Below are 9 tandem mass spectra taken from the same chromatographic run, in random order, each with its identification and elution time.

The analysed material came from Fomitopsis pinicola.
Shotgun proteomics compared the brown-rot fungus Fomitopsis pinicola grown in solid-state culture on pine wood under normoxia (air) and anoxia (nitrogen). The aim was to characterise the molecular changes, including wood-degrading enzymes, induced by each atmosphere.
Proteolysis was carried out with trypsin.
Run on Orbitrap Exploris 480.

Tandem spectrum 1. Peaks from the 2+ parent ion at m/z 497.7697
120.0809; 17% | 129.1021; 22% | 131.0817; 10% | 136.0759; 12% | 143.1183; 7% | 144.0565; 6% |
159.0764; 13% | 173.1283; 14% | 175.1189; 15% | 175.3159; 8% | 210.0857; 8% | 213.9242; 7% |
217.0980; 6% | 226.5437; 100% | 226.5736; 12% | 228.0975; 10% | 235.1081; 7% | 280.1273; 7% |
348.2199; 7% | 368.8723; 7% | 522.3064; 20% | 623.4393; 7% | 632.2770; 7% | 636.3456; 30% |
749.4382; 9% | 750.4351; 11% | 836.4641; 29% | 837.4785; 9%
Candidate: GTSLNFLSR
Certainty: 0.99
Alternatives: n/a
Assigned peaks:
120.08,immonium F
131.08,a2
159.08,b2
175.12,y1
228.10,b3-H2O
522.31,y4
636.35,y5
749.44,y6
836.46,y7
RT (min): 52.9

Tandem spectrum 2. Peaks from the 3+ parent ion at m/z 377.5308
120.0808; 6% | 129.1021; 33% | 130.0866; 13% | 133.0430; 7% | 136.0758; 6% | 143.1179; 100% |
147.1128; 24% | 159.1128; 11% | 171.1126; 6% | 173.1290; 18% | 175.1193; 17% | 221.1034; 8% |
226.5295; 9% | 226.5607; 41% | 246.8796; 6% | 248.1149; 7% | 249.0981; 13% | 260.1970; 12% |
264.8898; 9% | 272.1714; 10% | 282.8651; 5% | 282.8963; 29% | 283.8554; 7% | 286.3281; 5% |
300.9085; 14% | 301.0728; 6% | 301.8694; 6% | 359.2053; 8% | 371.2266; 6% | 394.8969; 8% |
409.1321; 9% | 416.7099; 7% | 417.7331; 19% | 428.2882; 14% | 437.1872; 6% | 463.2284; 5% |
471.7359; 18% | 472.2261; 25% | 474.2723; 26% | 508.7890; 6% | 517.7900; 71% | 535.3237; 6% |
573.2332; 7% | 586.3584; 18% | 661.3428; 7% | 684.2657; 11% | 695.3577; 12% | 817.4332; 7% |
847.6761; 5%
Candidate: GLQHC[+57.0215]FQLK
Certainty: 0.99
Alternatives: n/a
Assigned peaks:
120.08,immonium F
129.10,y1-H2O
130.09,y1-NH3
133.04,immonium C(cam)
143.12,a2
147.11,y1
171.11,b2
260.20,y2
371.23,y3-NH3
416.71,y6++
472.23,y7-NH3++
535.32,y4
695.36,y5
RT (min): 27.1

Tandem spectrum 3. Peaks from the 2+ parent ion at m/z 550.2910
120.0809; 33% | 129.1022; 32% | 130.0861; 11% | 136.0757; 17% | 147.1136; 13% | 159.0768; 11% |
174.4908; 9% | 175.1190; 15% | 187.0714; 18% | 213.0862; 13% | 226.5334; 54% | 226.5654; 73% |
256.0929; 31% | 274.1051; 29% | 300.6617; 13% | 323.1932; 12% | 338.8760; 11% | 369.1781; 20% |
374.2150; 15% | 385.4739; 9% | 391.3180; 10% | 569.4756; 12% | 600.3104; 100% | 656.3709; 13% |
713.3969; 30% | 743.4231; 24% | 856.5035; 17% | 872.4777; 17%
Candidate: DASLLPEAQR
Certainty: 0.99
Alternatives: n/a
Assigned peaks:
159.08,a2
175.12,y1
187.07,b2
256.09,b3-H2O
274.11,b3
300.66,y5++
369.18,b4-H2O
374.22,y3
600.31,y5
713.40,y6
RT (min): 43.3

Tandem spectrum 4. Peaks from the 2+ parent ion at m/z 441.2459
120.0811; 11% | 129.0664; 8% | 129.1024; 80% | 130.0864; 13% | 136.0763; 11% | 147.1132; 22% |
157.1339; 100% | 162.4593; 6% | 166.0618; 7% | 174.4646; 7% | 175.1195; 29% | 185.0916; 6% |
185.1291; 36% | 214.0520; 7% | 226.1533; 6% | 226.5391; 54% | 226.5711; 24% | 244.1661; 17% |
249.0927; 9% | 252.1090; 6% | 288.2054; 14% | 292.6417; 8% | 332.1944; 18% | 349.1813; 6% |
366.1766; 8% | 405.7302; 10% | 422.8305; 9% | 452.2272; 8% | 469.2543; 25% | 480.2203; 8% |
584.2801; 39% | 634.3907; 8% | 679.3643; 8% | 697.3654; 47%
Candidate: ALLDHNAK
Certainty: 0.99
Alternatives: n/a
Assigned peaks:
129.10,y1-H2O
130.09,y1-NH3
147.11,y1
157.13,a2
185.13,b2
252.11,int HN
292.64,y5++
332.19,y3
366.18,int LDH
405.73,y7++
452.23,y4-NH3
469.25,y4
480.22,int LDHN
584.28,y5
697.37,y6
RT (min): 12.6

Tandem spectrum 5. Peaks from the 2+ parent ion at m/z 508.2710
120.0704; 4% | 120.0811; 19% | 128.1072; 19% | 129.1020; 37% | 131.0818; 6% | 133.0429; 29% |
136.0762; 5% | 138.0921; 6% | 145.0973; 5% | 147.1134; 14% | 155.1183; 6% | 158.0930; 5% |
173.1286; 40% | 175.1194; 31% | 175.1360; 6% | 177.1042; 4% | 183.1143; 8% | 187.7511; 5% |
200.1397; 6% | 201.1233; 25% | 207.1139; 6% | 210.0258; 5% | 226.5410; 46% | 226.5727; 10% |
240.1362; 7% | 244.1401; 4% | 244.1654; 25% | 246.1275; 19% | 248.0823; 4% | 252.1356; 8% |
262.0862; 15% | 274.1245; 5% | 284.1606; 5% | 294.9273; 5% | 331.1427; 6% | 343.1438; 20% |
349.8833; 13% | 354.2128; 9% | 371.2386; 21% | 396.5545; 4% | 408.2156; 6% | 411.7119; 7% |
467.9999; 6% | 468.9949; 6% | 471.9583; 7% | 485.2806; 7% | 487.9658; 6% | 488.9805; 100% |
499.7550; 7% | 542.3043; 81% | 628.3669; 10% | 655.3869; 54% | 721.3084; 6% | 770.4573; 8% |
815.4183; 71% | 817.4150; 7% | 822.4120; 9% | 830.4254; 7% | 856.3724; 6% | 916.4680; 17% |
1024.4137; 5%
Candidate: VTC[+57.0215]LGNPVR
Certainty: 0.99
Alternatives: n/a
Assigned peaks:
133.04,immonium C(cam)
158.09,y1-NH3
173.13,a2
175.12,y1
183.11,b2-H2O
201.12,b2
246.13,int C[+57.0215]L-CO
262.09,int TC[+57.0215]
274.12,int C[+57.0215]L
331.14,int C[+57.0215]LG
343.14,b3-H2O
354.21,y3-NH3
371.24,y3
408.22,y7++
485.28,y4
499.76,precursor-NH3++
542.30,y5
655.39,y6
815.42,y7
916.47,y8
RT (min): 24.5

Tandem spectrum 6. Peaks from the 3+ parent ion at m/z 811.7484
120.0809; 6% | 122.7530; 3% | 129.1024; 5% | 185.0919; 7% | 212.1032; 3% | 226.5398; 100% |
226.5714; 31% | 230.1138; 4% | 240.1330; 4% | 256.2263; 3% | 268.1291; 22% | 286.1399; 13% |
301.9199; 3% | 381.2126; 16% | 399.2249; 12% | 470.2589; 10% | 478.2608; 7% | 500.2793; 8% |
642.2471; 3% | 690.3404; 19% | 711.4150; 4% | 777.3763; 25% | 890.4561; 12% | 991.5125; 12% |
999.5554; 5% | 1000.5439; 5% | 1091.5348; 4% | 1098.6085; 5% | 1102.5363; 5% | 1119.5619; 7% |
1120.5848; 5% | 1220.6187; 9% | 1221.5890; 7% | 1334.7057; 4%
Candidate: [+42.0106]-AATLAQLTQC[+57.0215]LTQTLSPDTTTR
Certainty: 0.99
Alternatives: n/a
Assigned peaks:
185.09,b2
212.10,int TQ-H2O
230.11,int TQ
268.13,b3-H2O
286.14,b3
381.21,b4-H2O
399.22,b4
470.26,b5
478.26,y4
690.34,y6
711.42,b7
777.38,y7
890.46,y8
991.51,y9
1102.54,y10-NH3
1119.56,y10
1220.62,y11
RT (min): 99.4

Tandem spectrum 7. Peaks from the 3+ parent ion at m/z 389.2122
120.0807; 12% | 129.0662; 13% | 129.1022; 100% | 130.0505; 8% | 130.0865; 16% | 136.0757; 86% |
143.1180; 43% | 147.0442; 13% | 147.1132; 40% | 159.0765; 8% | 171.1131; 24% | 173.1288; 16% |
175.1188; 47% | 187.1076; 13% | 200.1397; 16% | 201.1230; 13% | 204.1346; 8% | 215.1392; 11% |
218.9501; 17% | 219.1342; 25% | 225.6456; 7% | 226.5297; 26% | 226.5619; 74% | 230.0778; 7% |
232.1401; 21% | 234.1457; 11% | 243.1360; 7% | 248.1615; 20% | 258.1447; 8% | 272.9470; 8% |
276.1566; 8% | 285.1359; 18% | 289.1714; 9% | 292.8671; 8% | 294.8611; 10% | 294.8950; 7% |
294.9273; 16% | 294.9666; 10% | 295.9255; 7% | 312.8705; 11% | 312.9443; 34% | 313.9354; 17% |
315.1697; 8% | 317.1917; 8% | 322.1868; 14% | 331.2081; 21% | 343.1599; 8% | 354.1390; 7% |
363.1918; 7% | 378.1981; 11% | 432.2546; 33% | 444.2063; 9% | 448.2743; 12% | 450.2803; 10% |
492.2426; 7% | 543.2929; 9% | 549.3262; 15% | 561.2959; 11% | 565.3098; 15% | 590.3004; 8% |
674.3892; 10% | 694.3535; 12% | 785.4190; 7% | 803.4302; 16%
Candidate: YAKEIETVGR
Certainty: 0.99
Alternatives: n/a
Assigned peaks:
136.08,immonium Y
175.12,y1
232.14,y2
258.14,int TVG
331.21,y3
432.25,y4
492.24,b4
543.29,y5-H2O
561.30,y5
674.39,y6
785.42,y7-H2O
803.43,y7
RT (min): 18.2

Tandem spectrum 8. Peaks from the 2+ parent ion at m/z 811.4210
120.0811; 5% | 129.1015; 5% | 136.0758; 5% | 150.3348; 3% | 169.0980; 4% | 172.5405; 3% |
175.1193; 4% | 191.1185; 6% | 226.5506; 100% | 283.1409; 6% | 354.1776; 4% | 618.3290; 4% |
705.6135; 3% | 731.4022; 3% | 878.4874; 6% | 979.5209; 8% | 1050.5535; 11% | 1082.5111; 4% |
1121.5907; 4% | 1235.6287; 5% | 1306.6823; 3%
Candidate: AFPANAATFLGVEASR
Certainty: 0.99
Alternatives: n/a
Assigned peaks:
120.08,immonium F
175.12,y1
191.12,a2
283.14,int PAN
354.18,int PANA
618.33,y6
731.40,y7
878.49,y8
979.52,y9
1050.55,y10
1121.59,y11
1235.63,y12
1306.68,y13
RT (min): 78.1

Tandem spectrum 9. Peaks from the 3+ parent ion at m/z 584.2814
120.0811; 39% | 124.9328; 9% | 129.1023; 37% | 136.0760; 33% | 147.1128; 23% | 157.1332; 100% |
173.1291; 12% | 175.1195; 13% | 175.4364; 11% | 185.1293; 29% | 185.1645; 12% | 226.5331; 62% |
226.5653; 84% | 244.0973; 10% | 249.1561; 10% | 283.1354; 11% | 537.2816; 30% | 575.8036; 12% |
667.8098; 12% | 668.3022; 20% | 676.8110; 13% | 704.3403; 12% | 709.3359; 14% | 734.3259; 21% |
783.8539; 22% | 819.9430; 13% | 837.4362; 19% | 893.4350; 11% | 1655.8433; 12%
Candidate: AIVDQEEEKGDWGFK
Certainty: 0.99
Alternatives: n/a
Assigned peaks:
120.08,immonium F
129.10,y1-H2O
147.11,y1
157.13,a2
185.13,b2
537.28,y4
667.81,y11-H2O++
668.30,y11-NH3++
676.81,y11++
709.34,y6
734.33,y12++
783.85,y13++
837.44,y7
RT (min): 49.5